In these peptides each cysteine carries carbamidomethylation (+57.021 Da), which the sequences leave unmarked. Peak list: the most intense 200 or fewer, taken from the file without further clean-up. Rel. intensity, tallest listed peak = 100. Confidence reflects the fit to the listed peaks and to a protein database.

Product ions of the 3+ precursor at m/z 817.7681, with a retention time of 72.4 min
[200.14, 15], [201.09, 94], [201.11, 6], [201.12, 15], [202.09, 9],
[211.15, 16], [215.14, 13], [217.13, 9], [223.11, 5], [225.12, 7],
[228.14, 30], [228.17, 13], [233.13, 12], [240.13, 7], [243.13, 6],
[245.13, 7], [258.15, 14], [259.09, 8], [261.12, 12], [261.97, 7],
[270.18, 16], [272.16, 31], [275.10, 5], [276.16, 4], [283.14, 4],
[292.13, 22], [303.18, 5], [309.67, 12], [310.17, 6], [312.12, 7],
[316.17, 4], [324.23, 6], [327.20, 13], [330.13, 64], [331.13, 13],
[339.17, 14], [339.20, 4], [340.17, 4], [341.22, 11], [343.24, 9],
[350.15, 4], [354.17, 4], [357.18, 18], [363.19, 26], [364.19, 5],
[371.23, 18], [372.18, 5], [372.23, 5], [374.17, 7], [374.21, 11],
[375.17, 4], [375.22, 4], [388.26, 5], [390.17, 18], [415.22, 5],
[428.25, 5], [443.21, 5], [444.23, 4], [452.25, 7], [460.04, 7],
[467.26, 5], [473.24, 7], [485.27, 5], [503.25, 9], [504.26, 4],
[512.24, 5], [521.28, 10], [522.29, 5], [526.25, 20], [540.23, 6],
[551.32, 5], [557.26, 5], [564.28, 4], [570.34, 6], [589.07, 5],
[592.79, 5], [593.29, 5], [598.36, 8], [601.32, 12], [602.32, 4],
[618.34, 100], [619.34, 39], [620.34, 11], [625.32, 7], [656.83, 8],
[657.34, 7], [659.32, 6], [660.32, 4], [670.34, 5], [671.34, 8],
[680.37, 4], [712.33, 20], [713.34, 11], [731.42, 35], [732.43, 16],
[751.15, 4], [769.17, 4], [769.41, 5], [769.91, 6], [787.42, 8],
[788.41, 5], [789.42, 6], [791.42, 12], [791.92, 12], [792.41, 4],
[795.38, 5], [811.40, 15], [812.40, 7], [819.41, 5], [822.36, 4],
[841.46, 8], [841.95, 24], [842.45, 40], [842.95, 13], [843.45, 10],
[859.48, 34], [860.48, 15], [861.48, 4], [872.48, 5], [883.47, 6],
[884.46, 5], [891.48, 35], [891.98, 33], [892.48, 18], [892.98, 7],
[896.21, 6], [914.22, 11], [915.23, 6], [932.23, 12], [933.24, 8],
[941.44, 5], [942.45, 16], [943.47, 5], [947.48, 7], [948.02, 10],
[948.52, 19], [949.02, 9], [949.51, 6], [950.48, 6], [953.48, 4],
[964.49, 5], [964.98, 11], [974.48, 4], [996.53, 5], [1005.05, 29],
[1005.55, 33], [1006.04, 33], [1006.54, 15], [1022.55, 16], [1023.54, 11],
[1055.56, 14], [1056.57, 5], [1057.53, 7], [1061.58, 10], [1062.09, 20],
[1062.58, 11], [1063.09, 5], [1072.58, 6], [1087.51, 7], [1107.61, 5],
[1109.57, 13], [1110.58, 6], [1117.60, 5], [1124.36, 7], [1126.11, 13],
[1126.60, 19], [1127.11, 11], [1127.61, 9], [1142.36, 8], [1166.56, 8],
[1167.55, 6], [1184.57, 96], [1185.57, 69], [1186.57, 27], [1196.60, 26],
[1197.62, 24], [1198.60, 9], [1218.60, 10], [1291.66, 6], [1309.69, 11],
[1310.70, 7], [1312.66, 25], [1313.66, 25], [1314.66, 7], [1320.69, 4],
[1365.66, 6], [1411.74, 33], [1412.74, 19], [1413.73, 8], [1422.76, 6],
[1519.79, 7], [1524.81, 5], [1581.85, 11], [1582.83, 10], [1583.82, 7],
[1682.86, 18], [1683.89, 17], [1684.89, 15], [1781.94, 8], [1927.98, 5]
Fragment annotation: 276.16 (y2 +EK), 363.19 (y3 +S), 526.25 (y4 +Y), 712.33 (y5 +W), 811.40 (y6 +V), 1087.51 (y8 +FE), 1184.57 (y9 +P), 592.79 (y9++), 1312.66 (y10 +K), 656.83 (y10++), 1411.74 (y11 +V), 1524.81 (y12 +I), 1581.85 (y13 +G), 791.42 (y13++), 1682.86 (y14 +T), 841.95 (y14++), 1781.94 (y15 +V), 891.48 (y15++), 948.02 (y16++ +L), 1005.05 (y17++ +N), 1061.58 (y18++ +I), 1126.11 (y19++ +E), 201.09 (b2 +AE), 330.13 (b3 +E), 443.21 (b4 +I), 557.26 (b5 +N), 670.34 (b6 +L), 769.41 (b7 +V), 258.15 (y2-H2O), 1166.56 (y9-H2O), 996.53 (y17-NH3++), 1117.60 (y19-NH3++), 312.12 (b3-H2O), 540.23 (b5-NH3), 1022.55 (b10-H2O), 1023.54 (b10-NH3), 415.22 (a4), 270.18 (GIV internal), 272.16 (TGI internal), 327.20 (NLV internal), 339.17 (EIN-H2O internal), 341.22 (INL internal), 357.18 (EIN internal), 371.23 (LVTG internal), 374.17 (PFE internal), 428.25 (NLVT internal), 473.24 (PFEV internal), 659.32 (PFEVW internal), 202.09 (b2 13C), 331.13 (b3 13C), 340.17 (EIN-H2O internal 13C), 364.19 (y3 13C), 372.23 (LVTG internal 13C), 593.29 (y9++ 13C), 657.34 (y10++ 13C), 713.34 (y5 13C), 791.92 (y13++ 13C), 812.40 (y6 13C), 842.45 (y14++ 13C), 842.95 (y14++ 13C2), 843.45 (y14++ 13C3), 891.98 (y15++ 13C), 892.48 (y15++ 13C2), 892.98 (y15++ 13C3), 948.52 (y16++ 13C), 949.02 (y16++ 13C2), 1005.55 (y17++ 13C), 1006.04 (y17++ 13C2), 1006.54 (y17++ 13C3), 1062.09 (y18++ 13C), 1062.58 (y18++ 13C2), 1063.09 (y18++ 13C3), 1126.60 (y19++ 13C), 1127.11 (y19++ 13C2), 1127.61 (y19++ 13C3), 1185.57 (y9 13C), 1186.57 (y9 13C2), 1313.66 (y10 13C), 1314.66 (y10 13C2), 1412.74 (y11 13C), 1413.73 (y11 13C2)
Plausible peptides:
- AEEINLVTGIVKPFEVWYSEK (confidence 99%)
Molecular formula: C115H175N25O34
Explained intensity: 55%
Cleavages seen: 17 of 20
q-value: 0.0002
Protein: Cathepsin L-like proteinase (LOC113511010, A0A6J1WAM9)
Residues: 40-60
Species: Galleria mellonella
Neutral mass: 2450.282 Da
Order not fixed by the main ion series: A1-E2, F14-E15, E20-K21

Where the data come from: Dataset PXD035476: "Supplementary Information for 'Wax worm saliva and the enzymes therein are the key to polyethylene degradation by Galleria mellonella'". The biological source of the sample is Galleria mellonella. Conditions of this sample: material: saliva; time: larva; medium: beeswax. Proteins were cut into peptides with trypsin. The mass spectrometer was Q Exactive HF.